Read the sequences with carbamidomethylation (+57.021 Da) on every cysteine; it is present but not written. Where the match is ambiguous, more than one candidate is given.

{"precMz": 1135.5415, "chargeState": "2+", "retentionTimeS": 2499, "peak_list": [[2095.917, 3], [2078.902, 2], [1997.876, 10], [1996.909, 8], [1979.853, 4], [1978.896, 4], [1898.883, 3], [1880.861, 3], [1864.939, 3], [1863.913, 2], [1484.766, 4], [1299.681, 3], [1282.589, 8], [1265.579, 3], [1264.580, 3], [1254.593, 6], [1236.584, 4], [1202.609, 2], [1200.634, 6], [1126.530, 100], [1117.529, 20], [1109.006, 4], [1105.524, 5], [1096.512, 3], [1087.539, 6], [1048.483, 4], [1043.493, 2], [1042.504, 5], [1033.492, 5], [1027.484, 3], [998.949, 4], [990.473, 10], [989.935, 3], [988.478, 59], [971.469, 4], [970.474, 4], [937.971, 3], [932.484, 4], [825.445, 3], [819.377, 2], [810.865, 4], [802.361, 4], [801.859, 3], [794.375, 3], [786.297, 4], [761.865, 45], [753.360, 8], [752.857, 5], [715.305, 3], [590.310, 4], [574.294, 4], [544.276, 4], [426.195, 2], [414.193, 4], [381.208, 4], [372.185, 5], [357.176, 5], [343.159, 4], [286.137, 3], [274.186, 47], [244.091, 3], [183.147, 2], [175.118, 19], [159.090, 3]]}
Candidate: GEVAYIDGQVLVPPGYGQDVR plus a calcium ion in place of two protons (+37.947 Da), site not determined
Probability correct: 0.90
Protein: Multifunctional protein CAD (CAD, P27708)
Precursor neutral mass: 2269.068 Da
What each peak is: 1126.53 (precursor-H2O(2+)); 988.48 (y9); 274.19 (y2); 175.12 (y1); 1996.91 (b19); 1282.59 (b12); 1087.54 (y10); 1254.59 (a12); 1200.63 (y11); 1042.50 (y19(2+)); 372.19 (y3-NH3); 357.18 (b4); 1033.49 (y19-H2O(2+)); 544.28 (y10(2+)); 1484.77 (y14); 1978.90 (b19-H2O); 1979.85 (b19-NH3); 786.30 (b7); 971.47 (y9-NH3); 970.47 (y9-H2O); 574.29 (y5); 810.87 (y15-NH3(2+)); 343.16 (internal QDV); 244.09 (internal QD); 1265.58 (b12-NH3); 1264.58 (b12-H2O); 2095.92 (b20); 1299.68 (y12); 286.14 (b3); 794.38 (y7); 2078.90 (b20-NH3); 819.38 (y15(2+))

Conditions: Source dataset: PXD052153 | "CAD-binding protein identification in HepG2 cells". Organism: Homo sapiens. Sample details: strain: HepG2; material: cell lysate; genotype: stable expression of FLAG-tagged CAD; treatment: pull-down with bait FLAG-CAD; extract: anti-FLAG M2 affinity purification, on-bead tryptic digest. Protein cleavage by trypsin. Spectra were acquired by HCD fragmentation; the instrument was Q Exactive.